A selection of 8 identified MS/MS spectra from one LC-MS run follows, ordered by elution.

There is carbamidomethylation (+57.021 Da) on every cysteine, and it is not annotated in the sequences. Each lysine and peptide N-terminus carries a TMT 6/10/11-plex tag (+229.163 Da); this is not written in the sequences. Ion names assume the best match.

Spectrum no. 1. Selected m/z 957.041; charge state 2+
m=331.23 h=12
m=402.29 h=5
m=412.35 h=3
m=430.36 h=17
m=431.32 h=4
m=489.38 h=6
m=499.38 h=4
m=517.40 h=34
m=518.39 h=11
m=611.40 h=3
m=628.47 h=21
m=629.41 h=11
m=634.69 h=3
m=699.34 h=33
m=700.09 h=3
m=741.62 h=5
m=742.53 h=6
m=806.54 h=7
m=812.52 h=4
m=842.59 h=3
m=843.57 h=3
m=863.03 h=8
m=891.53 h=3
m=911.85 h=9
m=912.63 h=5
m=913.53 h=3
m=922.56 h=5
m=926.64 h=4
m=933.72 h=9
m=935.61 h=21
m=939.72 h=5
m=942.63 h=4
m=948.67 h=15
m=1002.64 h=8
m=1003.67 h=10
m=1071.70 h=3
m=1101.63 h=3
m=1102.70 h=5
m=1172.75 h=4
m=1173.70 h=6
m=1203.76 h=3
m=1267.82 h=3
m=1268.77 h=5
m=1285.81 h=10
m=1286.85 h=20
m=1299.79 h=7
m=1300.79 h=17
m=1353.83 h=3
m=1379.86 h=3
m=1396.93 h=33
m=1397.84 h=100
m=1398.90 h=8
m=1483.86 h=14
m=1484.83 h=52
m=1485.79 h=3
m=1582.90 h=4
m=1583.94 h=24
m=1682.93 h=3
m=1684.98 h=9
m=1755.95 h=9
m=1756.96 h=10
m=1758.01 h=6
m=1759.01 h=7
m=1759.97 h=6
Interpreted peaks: 628.47: y6, 741.62: y7, 842.59: y8, 1002.64: y9, 1101.63: y10, 1299.79: y12, 1396.93: y13, 699.34: y13 2+, 742.53: y14 2+, 517.40: b3, 812.52: b6, 1071.70: b8, 1172.75: b9, 1285.81: b10, 611.40: y6-NH3, 1379.86: y13-NH3, 499.38: b3-H2O, 1267.82: b10-H2O, 1268.77: b10-NH3, 402.29: a2, 489.38: a3, 331.23: y3 or b1, 430.36: y4 or b2, 1483.86: y14 or b12, 518.39: b3 isotope, 629.41: y6 isotope
Best match: TVSPPTVCTIPTVVGR - near certain
Theoretical neutral mass: 1912.0655 Da | Bonds covered: 8 of 15 | Observed mass: 1912.067 Da

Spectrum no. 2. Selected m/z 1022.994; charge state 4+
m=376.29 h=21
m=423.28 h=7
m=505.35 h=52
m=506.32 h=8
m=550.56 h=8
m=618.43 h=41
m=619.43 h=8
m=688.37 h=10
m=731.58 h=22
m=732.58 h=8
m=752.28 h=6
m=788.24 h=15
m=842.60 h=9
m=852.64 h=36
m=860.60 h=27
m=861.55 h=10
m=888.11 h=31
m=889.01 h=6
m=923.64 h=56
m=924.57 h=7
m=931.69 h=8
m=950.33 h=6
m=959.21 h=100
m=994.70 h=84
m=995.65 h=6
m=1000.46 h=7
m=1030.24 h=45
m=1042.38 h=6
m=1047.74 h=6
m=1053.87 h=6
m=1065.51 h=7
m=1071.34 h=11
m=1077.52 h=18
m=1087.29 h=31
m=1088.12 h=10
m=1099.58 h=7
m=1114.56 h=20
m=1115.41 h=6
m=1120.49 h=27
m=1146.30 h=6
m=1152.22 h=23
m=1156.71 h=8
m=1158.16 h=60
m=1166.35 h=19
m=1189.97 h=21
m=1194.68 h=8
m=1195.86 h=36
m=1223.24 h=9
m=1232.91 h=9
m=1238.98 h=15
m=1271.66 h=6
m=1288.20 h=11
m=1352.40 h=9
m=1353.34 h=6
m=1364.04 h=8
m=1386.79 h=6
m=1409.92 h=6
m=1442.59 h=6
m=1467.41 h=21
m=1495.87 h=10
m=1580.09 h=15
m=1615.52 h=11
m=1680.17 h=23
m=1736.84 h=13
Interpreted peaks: 376.29: y1, 505.35: y2, 618.43: y3, 731.58: y4, 860.60: y5, 931.69: y6, 1099.58: y8, 550.56: y8 2+, 1156.71: y9, 1271.66: y10, 1386.79: y11, 1158.16: y22 2+, 423.28: b5 2+, 688.37: b10 2+, 752.28: b11 2+, 788.24: b12 2+, 852.64: b13 2+, 888.11: b14 2+, 923.64: b15 2+, 994.70: b17 2+, 1030.24: b18 2+, 1166.35: b21 2+, 1194.68: b22 2+, 1223.24: b23 2+, 1352.40: b25 2+, 1409.92: b26 2+, 1467.41: b27 2+, 1495.87: b28 2+, 1580.09: b30 2+, 1615.52: b31 2+, 1680.17: b32 2+, 842.60: y5-H2O or y14-H2O 2+, 959.21: b16 2+ or y17 2+, 1087.29: y20 2+ or b19 2+, 506.32: y2 isotope, 619.43: y3 isotope, 732.58: y4 isotope, 861.55: y5 isotope
Best match: RPQFSPTGDCQAEAAAAANGTGGEEDDGPAAELLEK - near certain
Theoretical neutral mass: 4087.9435 Da | Bonds covered: 22 of 35 | Observed mass: 4087.947 Da

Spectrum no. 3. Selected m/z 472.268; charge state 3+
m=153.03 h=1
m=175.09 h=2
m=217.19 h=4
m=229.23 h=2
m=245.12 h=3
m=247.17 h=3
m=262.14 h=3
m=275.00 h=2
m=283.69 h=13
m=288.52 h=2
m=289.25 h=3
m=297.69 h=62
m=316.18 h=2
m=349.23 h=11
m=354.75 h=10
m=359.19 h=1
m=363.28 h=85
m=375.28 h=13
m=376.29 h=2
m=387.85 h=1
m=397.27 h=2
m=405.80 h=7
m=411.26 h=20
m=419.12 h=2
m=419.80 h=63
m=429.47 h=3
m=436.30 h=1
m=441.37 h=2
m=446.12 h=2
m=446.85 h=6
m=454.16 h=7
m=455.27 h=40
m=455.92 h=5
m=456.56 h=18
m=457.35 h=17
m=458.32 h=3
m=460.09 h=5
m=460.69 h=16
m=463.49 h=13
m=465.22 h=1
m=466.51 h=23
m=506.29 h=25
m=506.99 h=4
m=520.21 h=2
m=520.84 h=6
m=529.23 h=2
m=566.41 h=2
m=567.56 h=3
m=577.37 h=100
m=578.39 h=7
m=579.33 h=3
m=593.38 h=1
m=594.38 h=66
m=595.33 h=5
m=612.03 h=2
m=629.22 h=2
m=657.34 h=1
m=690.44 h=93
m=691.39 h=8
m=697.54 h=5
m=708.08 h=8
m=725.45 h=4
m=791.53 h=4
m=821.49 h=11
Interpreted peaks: 262.14: y2, 375.28: y3, 506.29: y4, 289.25: y5 2+, 690.44: y6, 821.49: y7, 594.38: b3, 297.69: b3 2+, 725.45: b4, 363.28: b4 2+, 419.80: b5 2+, 455.27: b6 2+, 520.84: b7 2+, 245.12: y2-NH3, 566.41: a3, 577.37: y5 or b8 2+, 466.51: prec-H2O 3+, 376.29: y3 isotope, 595.33: b3 isotope, 691.39: y6 isotope
Best match: LNHMLAMLSR - near certain
Theoretical neutral mass: 1413.7788 Da | Bonds covered: 6 of 9 | Observed mass: 1413.782 Da

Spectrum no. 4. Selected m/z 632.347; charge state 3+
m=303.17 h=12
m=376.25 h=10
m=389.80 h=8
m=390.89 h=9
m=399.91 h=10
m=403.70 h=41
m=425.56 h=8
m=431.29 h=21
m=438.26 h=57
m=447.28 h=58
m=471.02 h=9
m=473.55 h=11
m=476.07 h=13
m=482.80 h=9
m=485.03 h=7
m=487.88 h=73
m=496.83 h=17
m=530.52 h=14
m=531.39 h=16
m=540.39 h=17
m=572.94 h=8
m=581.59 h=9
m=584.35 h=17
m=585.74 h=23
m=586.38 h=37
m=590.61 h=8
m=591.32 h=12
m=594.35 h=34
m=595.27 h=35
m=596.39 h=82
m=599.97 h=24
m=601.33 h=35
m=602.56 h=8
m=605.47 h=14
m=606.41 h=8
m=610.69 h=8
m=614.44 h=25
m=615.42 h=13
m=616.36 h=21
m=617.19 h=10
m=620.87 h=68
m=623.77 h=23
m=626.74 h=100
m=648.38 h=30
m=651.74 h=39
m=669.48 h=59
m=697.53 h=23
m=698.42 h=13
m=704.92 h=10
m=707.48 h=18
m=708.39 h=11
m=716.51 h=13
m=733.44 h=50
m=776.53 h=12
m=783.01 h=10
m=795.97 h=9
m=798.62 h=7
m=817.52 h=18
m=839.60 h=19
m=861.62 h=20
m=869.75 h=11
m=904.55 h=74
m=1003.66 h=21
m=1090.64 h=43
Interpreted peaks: 303.17: y2, 431.29: y3, 594.35: y4, 707.48: y5, 599.97: y9 2+, 584.35: b4, 697.53: b5, 798.62: b6, 530.52: b8 2+, 595.27: b9 2+, 651.74: b10 2+, 626.74: prec-H2O 3+, 698.42: b5 isotope
Best match: ALGIITCTELYQQR - very likely
Theoretical neutral mass: 1894.0185 Da | Bonds covered: 8 of 13 | Observed mass: 1894.019 Da

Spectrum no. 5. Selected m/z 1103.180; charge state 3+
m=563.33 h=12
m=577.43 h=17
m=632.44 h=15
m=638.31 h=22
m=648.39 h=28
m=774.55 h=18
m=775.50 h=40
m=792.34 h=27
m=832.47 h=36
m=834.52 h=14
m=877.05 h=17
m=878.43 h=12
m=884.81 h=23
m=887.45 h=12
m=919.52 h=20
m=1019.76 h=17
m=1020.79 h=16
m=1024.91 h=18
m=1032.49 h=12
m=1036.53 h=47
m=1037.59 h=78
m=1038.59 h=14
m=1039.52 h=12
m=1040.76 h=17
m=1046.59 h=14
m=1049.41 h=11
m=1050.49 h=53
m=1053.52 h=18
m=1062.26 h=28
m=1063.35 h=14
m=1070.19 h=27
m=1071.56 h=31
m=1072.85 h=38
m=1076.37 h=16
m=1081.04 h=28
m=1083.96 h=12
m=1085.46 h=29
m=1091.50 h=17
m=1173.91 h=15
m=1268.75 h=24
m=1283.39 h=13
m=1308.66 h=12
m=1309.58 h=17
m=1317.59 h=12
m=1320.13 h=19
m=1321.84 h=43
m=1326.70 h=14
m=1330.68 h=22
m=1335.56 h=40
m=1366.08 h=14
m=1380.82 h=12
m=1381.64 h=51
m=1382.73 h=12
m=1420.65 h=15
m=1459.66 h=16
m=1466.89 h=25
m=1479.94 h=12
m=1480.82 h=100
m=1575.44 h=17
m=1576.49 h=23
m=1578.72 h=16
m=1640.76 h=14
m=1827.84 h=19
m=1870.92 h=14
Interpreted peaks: 638.31: y3, 775.50: y4, 832.47: y5, 919.52: y6, 1050.49: y7, 1309.58: y9, 834.52: y12 2+, 1827.84: y13, 1330.68: y21 2+, 1366.08: y22 2+, 577.43: b3, 648.39: b4, 792.34: b6, 1268.75: b10, 1381.64: b11, 1480.82: b12, 1640.76: b13, 1870.92: b15, 1335.56: b22 2+, 1466.89: b24 2+, 1032.49: y7-H2O, 1420.65: y10-NH3, 1326.70: b22-H2O 2+, 1382.73: b11 isotope
Best match: TVFAGSSCNDIVCTEQCVMSGHFDK - near certain
Theoretical neutral mass: 3306.5183 Da | Bonds covered: 15 of 24 | Observed mass: 3306.518 Da

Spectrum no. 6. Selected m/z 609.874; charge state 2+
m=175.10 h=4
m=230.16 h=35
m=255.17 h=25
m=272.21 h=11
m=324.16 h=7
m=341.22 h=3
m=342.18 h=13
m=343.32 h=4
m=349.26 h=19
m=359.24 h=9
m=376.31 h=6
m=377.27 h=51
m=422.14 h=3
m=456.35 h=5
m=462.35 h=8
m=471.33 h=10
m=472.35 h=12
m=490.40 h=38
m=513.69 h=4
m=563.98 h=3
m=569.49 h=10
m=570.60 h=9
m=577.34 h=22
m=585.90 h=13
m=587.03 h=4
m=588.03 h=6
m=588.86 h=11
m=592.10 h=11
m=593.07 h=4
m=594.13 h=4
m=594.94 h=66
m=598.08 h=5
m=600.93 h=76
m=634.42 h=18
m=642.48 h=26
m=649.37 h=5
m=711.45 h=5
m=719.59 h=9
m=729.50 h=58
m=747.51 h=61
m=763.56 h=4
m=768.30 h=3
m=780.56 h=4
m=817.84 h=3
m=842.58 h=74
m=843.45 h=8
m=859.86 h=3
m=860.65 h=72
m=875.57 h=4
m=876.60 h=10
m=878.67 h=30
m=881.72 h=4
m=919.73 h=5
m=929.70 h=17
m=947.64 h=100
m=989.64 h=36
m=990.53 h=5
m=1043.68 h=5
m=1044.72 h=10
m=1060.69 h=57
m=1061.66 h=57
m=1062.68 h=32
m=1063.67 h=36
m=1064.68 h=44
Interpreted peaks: 175.10: y1, 272.21: y2, 359.24: y3, 642.48: y6, 729.50: y7, 842.58: y8, 377.27: b1, 490.40: b2, 577.34: b3, 634.42: b4, 747.51: b5, 860.65: b6, 947.64: b7, 1044.72: b8, 255.17: y2-NH3, 341.22: y3-H2O, 342.18: y3-NH3, 711.45: y7-H2O, 929.70: b7-H2O, 349.26: a1, 462.35: a2, 919.73: a7, 472.35: y4 or b2-H2O, 600.93: prec-H2O 2+, 843.45: y8 isotope
Best match: FLSGLLSPR - near certain
Theoretical neutral mass: 1217.7335 Da | Bonds covered: 8 of 8 | Observed mass: 1217.733 Da

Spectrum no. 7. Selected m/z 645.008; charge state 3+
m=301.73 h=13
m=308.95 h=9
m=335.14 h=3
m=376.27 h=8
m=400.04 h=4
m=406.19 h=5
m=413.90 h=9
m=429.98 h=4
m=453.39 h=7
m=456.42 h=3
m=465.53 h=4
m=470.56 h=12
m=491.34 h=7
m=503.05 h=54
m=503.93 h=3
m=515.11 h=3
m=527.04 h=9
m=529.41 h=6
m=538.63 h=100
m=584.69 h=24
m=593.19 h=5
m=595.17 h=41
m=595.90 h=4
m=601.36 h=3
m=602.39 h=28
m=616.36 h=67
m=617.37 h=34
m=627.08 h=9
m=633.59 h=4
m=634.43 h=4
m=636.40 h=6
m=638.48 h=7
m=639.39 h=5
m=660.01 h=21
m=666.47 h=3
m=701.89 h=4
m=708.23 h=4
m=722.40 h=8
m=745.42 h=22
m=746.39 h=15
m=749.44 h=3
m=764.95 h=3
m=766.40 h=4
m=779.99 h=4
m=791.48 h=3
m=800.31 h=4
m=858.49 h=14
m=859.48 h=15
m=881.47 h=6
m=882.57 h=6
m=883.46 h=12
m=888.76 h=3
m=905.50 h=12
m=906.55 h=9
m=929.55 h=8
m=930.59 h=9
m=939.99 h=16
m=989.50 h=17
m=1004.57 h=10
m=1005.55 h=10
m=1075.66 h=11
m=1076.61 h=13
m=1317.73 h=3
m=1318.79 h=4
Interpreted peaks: 335.14: y2, 406.19: y3, 616.36: y5, 308.95: y5 2+, 745.42: y6, 858.49: y7, 429.98: y7 2+, 929.55: y8, 465.53: y8 2+, 791.48: b5, 905.50: b6, 1004.57: b7, 503.05: b7 2+, 1075.66: b8, 538.63: b8 2+, 595.17: b9 2+, 1317.73: b10, 456.42: y8-H2O 2+, 636.40: y11-H2O 2+, 722.40: y13-H2O 2+, 529.41: b8-H2O 2+, 617.37: y5 isotope, 906.55: b6 isotope
Best match: LEDGFNVALEPLACR - near certain
Theoretical neutral mass: 1931.9978 Da | Bonds covered: 8 of 14 | Observed mass: 1932.002 Da

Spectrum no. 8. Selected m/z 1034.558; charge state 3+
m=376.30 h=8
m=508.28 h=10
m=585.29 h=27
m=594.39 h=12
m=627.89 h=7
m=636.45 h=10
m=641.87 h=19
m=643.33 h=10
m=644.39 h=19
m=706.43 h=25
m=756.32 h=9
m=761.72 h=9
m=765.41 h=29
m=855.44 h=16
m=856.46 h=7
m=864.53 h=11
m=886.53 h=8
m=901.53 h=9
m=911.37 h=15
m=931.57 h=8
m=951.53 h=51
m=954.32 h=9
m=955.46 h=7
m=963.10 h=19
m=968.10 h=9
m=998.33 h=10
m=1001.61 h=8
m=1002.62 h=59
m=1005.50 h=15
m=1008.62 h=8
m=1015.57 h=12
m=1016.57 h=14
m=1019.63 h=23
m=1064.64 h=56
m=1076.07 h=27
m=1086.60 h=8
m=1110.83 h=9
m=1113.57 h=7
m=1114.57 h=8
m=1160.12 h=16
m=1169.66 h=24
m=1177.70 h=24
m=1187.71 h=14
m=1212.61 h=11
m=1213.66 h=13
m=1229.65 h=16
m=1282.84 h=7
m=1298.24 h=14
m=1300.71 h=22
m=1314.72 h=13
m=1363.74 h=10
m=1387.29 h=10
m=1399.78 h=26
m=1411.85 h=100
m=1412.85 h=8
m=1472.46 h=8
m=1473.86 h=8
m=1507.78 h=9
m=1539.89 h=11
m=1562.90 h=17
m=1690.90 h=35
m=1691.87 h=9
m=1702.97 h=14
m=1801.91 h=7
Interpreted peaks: 376.30: y1, 636.45: y3, 765.41: y4, 864.53: y5, 951.53: y6, 1064.64: y7, 1177.70: y8, 1314.72: y9, 1411.85: y10, 706.43: y10 2+, 1539.89: y11, 1702.97: y12, 1801.91: y13, 901.53: y13 2+, 1008.62: y15 2+, 1229.65: y19 2+, 1387.29: y22 2+, 644.39: b4, 886.53: b6, 1015.57: b7, 1086.60: b8, 1187.71: b9, 1300.71: b10, 1399.78: b11, 1562.90: b12, 1690.90: b13, 963.10: b15 2+, 1019.63: b16 2+, 1076.07: b17 2+, 1298.24: b21 2+, 1363.74: b22 2+, 1282.84: b10-H2O, 1110.83: b18-H2O 2+, 1160.12: b19-H2O 2+, 1412.85: y10 isotope, 1691.87: b13 isotope
Best match: VSLDNQEATIVYQPHLISVEEMK - near certain
Theoretical neutral mass: 3100.6520 Da | Bonds covered: 19 of 22 | Observed mass: 3100.652 Da

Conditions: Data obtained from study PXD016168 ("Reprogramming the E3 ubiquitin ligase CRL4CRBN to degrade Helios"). Species of origin: Homo sapiens. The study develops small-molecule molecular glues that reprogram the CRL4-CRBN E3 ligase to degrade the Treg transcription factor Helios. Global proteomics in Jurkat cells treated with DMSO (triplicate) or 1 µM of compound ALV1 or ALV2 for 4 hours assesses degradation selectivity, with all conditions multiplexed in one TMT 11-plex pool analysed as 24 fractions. Experimental condition: run type: fraction series; strain: Jurkat; material: cells; health: T-cell acute lymphoblastic leukemia cell line; time: 4 hours; tmt channels: vehicle (DMSO) x3, ALV1 1 µM, ALV2 1 µM; fraction: 10. The protease used was trypsin. Recorded with CID fragmentation (instrument: Orbitrap Fusion Lumos). The fragment scans are low resolution (about ±0.5 m/z).